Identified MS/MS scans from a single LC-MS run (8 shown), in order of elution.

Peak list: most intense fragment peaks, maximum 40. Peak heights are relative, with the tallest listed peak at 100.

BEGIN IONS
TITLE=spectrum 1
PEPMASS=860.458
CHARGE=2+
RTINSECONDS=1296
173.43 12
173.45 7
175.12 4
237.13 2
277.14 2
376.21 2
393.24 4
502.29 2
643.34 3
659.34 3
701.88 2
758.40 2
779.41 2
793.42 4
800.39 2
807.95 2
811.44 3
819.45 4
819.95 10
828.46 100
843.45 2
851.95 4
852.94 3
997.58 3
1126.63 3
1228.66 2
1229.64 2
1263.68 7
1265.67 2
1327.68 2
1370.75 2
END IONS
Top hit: VHRHELSGALQGLM(ox)R, fairly confident
Backbone bonds with an ion: 6 of 14
Taxon: Clostridioides difficile
Precursor neutral mass: 1718.901 Da
Residues the ladder does not order: V1-H2, H4-E5, L6-Q11, L13-M14
Fragment ions: 175.12 y1, 237.13 b2, 376.21 b3-NH3, 393.24 b3, 643.34 b12 2+, 659.34 b5, 828.46 parent-CH4SO 2+, 851.95 parent-NH3 2+, 997.58 y10-CH4SO, 1126.63 y11-CH4SO, 1228.66 b11, 1263.68 y12-CH4SO, 1327.68 y12

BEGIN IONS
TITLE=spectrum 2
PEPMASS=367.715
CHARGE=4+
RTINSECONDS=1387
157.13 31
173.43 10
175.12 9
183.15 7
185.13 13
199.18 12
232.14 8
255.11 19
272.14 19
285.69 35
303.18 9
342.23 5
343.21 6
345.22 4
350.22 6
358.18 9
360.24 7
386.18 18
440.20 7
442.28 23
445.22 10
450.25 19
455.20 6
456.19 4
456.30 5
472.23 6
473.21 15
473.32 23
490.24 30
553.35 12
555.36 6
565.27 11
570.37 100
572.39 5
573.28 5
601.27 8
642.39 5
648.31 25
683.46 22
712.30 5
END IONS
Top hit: DRNSQAILPLRGK, confident
Backbone bonds with an ion: 8 of 12
Taxon: Clostridioides difficile
Precursor neutral mass: 1466.831 Da
Residues the ladder does not order: D1-R2, A6-I7, R11-K13
Fragment ions: 157.13 internal AI-CO, 185.13 internal AI, 255.11 b2-NH3, 272.14 b2, 285.69 y5 2+, 342.23 y6 2+, 343.21 y3-NH3, 358.18 a3, 360.24 y3, 386.18 b3, 445.22 a4, 455.20 b4-H2O, 456.19 b4-NH3, 456.30 y4-NH3, 473.21 b4, 473.32 y4, 553.35 y5-NH3, 570.37 y5, 573.28 a5, 601.27 b5, 683.46 y6

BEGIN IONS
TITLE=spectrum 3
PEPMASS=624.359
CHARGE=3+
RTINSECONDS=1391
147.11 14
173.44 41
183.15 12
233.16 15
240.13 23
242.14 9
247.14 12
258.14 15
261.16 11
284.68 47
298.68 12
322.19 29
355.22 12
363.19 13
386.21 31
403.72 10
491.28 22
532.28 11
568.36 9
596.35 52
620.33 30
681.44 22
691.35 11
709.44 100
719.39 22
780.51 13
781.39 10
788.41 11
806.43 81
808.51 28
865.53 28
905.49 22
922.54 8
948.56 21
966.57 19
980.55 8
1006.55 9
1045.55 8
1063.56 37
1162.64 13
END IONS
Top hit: TRQPILVGTVSVEKSEK, confident
Backbone bonds with an ion: 13 of 16
Taxon: Clostridioides difficile
Precursor neutral mass: 1870.055 Da
Residues the ladder does not order: T1-Q3, S15-E16
Fragment ions: 147.11 y1, 242.14 b4 2+, 258.14 y2-H2O, 298.68 b5 2+, 355.22 b6 2+, 363.19 y3, 386.21 b3, 403.72 y7 2+, 491.28 y4, 532.28 y10 2+, 568.36 a5, 596.35 b5, 620.33 y5, 681.44 a6, 709.44 b6, 719.39 y6, 780.51 a7, 788.41 y7-H2O, 806.43 y7, 808.51 b7, 865.53 b8, 905.49 y8, 948.56 b9-H2O, 966.57 b9, 1006.55 y9, 1045.55 y10-H2O, 1063.56 y10, 1162.64 y11

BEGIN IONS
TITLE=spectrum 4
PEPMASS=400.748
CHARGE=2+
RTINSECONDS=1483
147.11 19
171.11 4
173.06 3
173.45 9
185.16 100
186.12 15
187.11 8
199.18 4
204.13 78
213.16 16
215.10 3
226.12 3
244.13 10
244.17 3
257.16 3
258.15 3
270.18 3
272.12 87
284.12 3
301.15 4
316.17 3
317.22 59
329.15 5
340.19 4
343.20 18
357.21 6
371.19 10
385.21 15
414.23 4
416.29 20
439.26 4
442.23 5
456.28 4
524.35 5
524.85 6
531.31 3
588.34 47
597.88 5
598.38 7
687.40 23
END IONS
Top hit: IVGDVLGK, confident
Backbone bonds with an ion: 7 of 7
Taxon: Clostridioides difficile
Precursor neutral mass: 799.481 Da
Residues the ladder does not order: none
Fragment ions: 147.11 y1, 171.11 internal LG, 173.06 internal GD, 185.16 a2, 186.12 y2-H2O, 187.11 y2-NH3, 204.13 y2, 213.16 b2, 215.10 internal DV, 270.18 b3, 272.12 internal VGD, 317.22 y3, 357.21 a4, 371.19 internal VGDV, 385.21 b4, 416.29 y4, 531.31 y5, 588.34 y6, 687.40 y7

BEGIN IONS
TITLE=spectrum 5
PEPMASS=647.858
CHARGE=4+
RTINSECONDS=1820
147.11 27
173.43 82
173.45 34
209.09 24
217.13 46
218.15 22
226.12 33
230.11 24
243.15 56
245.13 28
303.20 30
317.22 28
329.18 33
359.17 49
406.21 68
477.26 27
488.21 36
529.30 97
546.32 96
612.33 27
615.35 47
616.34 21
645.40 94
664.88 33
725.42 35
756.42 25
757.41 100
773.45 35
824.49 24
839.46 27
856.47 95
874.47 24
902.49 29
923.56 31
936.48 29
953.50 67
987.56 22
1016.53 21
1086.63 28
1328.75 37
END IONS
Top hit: NKYPDKSIGILVPFNEQVTQVAK, confident
Backbone bonds with an ion: 12 of 22
Taxon: Clostridioides difficile
Precursor neutral mass: 2587.403 Da
Residues the ladder does not order: N1-K2, P4-L11, P13-F14, T19-Q20
Fragment ions: 147.11 y1, 217.13 internal PF-CO, 218.15 y2, 226.12 b2-NH3, 230.11 internal TQ, 243.15 b2, 245.13 internal PF, 317.22 y3, 329.18 internal QVT, 359.17 internal PFN, 406.21 b3, 488.21 internal PFNE, 529.30 y5-NH3, 546.32 y5, 615.35 b11 2+, 645.40 y6, 664.88 b12 2+, 756.42 y7-NH3, 773.45 y7, 902.49 y8, 1016.53 y9, 1328.75 b12

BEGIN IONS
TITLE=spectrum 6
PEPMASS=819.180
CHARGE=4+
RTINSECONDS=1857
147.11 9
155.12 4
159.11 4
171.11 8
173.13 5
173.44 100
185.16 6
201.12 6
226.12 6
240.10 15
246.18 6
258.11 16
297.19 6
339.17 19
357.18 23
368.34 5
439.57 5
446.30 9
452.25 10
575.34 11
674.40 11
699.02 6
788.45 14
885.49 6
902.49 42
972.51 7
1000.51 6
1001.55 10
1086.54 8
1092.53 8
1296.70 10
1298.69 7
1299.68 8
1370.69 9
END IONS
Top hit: EQVIIENKKENEVM(ox)SVGLDTVNNVESLVK, fairly confident
Backbone bonds with an ion: 10 of 28
Precursor neutral mass: 3272.691 Da
Residues the ladder does not order: E1-Q2, I4-D19, T20-V21, S26-L27
Fragment ions: 147.11 y1, 171.11 internal GL, 173.13 internal TV-CO, 201.12 internal TV, 240.10 b2-H2O, 246.18 y2, 258.11 b2, 339.17 b3-H2O, 357.18 b3, 446.30 y4, 452.25 b4-H2O, 575.34 y5, 674.40 y6, 788.45 y7, 902.49 y8, 1086.54 b19 2+

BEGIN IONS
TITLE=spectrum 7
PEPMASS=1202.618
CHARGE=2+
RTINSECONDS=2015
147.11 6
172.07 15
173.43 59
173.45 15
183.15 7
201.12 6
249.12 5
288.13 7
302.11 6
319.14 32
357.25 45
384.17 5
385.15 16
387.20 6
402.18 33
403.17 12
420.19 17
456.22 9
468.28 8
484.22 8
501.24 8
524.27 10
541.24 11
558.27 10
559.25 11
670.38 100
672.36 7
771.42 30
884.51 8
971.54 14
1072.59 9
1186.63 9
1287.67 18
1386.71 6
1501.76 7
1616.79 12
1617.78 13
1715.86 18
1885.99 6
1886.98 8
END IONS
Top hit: NGFTVGIVDDVTNTSLTPSEPIK, confident
Backbone bonds with an ion: 15 of 22
Taxon: Clostridioides difficile
Precursor neutral mass: 2403.221 Da
Residues the ladder does not order: N1-G2, G6-I7, D9-V11, P18-E20, P21-I22
Fragment ions: 147.11 y1, 172.07 b2, 201.12 internal TV, 249.12 internal FT, 302.11 b3-NH3, 319.14 b3, 357.25 y3, 402.18 b4-H2O, 420.19 b4, 468.28 y4-H2O, 501.24 b5-H2O, 524.27 internal PSEPI, 558.27 b6-H2O, 559.25 b6-NH3, 670.38 y6, 771.42 y7, 884.51 y8, 971.54 y9, 1072.59 y10, 1186.63 y11, 1287.67 y12, 1616.79 y15, 1715.86 y16, 1885.99 y18, 1886.98 y18 M+1

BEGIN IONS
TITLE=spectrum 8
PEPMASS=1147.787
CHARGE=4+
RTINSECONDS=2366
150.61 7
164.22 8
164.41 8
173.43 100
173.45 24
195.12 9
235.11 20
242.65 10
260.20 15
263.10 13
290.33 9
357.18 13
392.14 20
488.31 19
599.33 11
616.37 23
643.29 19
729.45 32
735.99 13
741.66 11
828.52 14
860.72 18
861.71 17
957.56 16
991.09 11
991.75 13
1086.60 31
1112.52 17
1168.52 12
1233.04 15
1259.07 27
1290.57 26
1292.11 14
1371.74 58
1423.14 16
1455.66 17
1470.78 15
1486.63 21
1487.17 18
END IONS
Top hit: M(ox)ENM(ox)DRVKEETLAHFEETLEDFEDFVGDIEEVLQDIIK, fairly confident
Backbone bonds with an ion: 14 of 37
Taxon: Clostridioides difficile
Precursor neutral mass: 4587.119 Da
Residues the ladder does not order: M1-T18, F22-D24, G27-I29, D35-I36, I37-K38
Fragment ions: 235.11 internal DF-CO, 260.20 y2, 263.10 internal DF, 357.18 internal LQD, 392.14 internal EDF, 488.31 y4, 599.33 y5-NH3, 616.37 y5, 729.45 y6, 741.66 b18 3+, 828.52 y7, 860.72 b21 3+, 957.56 y8, 991.09 b24 3+, 1086.60 y9, 1168.52 b19 2+, 1233.04 b20 2+, 1290.57 b21 2+, 1371.74 y12, 1470.78 y13

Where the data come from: The sample material stems from Clostridioides difficile 630. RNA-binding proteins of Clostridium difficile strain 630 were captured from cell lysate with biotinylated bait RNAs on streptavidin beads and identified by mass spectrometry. Experimental condition: strain: 630; material: cell lysate; extract: RNA-bait pull-down eluate (streptavidin beads). Peptides were produced with trypsin as the protease. Acquired on Orbitrap Fusion with HCD.